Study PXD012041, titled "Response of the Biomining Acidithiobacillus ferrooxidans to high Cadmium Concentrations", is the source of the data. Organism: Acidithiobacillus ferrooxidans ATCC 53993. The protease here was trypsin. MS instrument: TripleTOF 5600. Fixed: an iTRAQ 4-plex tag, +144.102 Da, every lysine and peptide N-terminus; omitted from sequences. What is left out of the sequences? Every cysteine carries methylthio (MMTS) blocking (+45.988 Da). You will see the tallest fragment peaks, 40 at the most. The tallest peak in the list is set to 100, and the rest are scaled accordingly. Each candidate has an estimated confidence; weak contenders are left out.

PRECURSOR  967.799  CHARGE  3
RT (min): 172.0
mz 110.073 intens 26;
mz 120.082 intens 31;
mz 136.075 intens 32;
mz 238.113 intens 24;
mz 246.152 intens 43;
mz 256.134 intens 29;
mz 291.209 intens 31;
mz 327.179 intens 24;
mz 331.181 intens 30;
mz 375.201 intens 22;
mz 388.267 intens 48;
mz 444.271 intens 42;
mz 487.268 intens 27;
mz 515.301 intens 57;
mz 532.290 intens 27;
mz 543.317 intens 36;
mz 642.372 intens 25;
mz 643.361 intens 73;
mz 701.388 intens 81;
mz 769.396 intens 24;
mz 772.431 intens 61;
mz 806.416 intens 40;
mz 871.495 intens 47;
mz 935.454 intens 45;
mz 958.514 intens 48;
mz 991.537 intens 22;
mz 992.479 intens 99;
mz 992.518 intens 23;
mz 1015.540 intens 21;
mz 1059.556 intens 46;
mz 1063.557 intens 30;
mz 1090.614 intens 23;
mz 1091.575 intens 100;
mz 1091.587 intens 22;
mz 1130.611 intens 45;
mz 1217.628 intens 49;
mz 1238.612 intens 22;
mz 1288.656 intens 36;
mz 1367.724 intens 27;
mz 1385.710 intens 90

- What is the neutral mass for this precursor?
  First m/z − 1.00728, then × 3: 2900.375 Da.

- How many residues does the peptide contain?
  The peptide is 26 residues long.

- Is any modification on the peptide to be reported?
  No, none.

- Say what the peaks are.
  246.152 is y2; 375.201 is y3; 701.388 is y7; 772.431 is y8; 871.495 is y9; 958.514 is y10; 1059.556 is y11; 1130.611 is y12; 1217.628 is y13; 1288.656 is y14; 1385.710 is y15; 331.181 is b1; 444.271 is b2; 515.301 is b3; 643.361 is b4; 806.416 is b5; 935.454 is b6; 992.479 is b7; 1091.575 is b8; 1238.612 is b9; 1367.724 is y15-18; 1063.557 is a8; 120.082 is Imm-F; 136.075 is Imm-Y

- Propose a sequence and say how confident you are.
  WLAQYEGVFCEPASATSVAGVVAEAR
ID confidence: 99%

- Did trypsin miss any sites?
  The peptide contains none.

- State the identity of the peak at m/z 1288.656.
  m/z 1288.656 is due to y14, that is, the last 14 residues (ASATSVAGVVAEAR), charge 1+.

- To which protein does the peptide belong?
  Threonine synthase (DN052_05870, A0A2W1KL07), residues 302 to 327.

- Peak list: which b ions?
  b1, b2, b3, b4, b5, b6, b7, b8 and b9.